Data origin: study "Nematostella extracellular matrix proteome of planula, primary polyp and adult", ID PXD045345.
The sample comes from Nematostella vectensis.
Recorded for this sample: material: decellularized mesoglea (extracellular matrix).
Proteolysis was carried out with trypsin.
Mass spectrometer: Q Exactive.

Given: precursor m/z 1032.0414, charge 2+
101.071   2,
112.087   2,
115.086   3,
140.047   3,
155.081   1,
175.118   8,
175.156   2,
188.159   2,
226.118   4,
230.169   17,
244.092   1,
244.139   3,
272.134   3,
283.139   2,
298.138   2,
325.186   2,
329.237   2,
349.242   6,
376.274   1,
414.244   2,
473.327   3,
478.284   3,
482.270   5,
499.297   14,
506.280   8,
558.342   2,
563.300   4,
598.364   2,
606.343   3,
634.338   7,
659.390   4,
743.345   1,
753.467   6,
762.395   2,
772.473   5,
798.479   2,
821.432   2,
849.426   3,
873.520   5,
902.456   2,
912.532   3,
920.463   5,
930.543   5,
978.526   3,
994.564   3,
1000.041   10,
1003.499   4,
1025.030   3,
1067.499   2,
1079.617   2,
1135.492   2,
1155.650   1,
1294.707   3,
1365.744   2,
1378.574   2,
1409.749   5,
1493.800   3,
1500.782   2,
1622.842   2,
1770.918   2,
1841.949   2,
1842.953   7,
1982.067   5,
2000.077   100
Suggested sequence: [+229.1629]-FEGAAGSAM[+15.9949]PTSLVPINR
Assignment confidence: confident
PTMs: a TMT 6/10/11-plex tag on the N-terminus and oxidation on M9; Theoretical neutral mass: 2062.0720 Da; Share of listed intensity explained: 39%; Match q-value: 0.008; Source protein: EGF-like domain-containing protein (NEMVEDRAFT_v1g197208, A7RHH9); Observed mass: 2062.068 Da; Residues whose order the peaks leave open: F1-E2, A5-G6, P10-T11, S12-L13, P15-N17
Assigned peaks:
ion	m/z
intact tag	230.169
y4	499.297
prec-CH4SO²⁺	1000.041
y1	175.118
b2	506.280
b4	634.338
a1	349.242
y4-NH3	482.270
b8	920.463
b9-CH4SO	1003.499
b3	563.300
b7	849.426
a4	606.343
y2-NH3	272.134
y13-CH4SO	1294.707
y16-CH4SO	1493.800
a2	478.284
b6	762.395
y15	1500.782
y10-CH4SO	1079.617
y7	798.479
b9	1067.499
y14-CH4SO	1365.744
PIN internal	325.186
b8-H2O	902.456
a7	821.432
y17-CH4SO	1622.842
imm. R-NH3	112.087
y5	598.364